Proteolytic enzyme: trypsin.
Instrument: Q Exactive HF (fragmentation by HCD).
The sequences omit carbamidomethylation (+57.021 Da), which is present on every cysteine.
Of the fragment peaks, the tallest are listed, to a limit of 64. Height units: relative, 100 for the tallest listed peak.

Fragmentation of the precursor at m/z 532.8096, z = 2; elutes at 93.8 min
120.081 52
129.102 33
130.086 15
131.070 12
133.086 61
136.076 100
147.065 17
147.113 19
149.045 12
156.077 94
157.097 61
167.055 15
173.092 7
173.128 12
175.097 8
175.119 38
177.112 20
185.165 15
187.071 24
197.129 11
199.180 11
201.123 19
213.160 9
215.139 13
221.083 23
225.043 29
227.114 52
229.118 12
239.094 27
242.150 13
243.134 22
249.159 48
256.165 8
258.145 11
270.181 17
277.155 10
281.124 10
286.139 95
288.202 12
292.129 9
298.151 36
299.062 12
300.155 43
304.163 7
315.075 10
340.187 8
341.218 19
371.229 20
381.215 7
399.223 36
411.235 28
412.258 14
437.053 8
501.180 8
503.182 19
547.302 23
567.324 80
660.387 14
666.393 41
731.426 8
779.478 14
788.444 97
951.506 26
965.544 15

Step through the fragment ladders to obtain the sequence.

At charge 2+, a precursor m/z of 532.8096 gives a neutral mass of 1063.605 Da.

From a start of water plus a proton (19.018), the y ions read from the C-terminal end:
y1 156.077: +137.059 = H
y2 227.114: +71.037 = A
y3 298.151: +71.037 = A
y4 411.235: +113.084 = L/I
y 567.324: +156.089 = tentatively R, or G + V, order unknown
y 666.393: +99.069 = V
y 779.478: +113.085 = L/I
y 965.544: +186.066 = tentatively W, or A + D, or E + G, order unknown
Intact peptide (MH+) less the final y ion: 99.07 = V

From the N-terminus, the b series, with one proton (1.007) as its origin:
b 157.097: +156.090 = tentatively R, or G + V, order unknown
b 286.139: +129.042 = E
b 399.223: +113.084 = L/I

Joining the ladders at b 157.097 and y 965.544: 57.02 = G

These singly charged ions give only part of the sequence: VGELV<gap 156.089>LAAH. Each L may be isoleucine.

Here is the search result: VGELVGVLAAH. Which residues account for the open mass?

156.089 = GV (calculated 156.090)
Calculated mass 1063.603 Da; observed 1063.605 Da.

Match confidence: very strong
Ion assignments:
m/z 286.139: b3
m/z 156.077: y1
m/z 567.324: y6
m/z 157.097: b2
m/z 227.114: y2
m/z 300.155: int GEL
m/z 666.393: y7
m/z 399.223: b4
m/z 298.151: y3
m/z 129.102: a2
m/z 411.235: y4
m/z 371.229: a4
m/z 341.218: int GVLA
m/z 270.181: int LVG
m/z 965.544: y10
m/z 779.478: y8
m/z 258.145: a3
m/z 256.165: int VGV
m/z 381.215: b4-H2O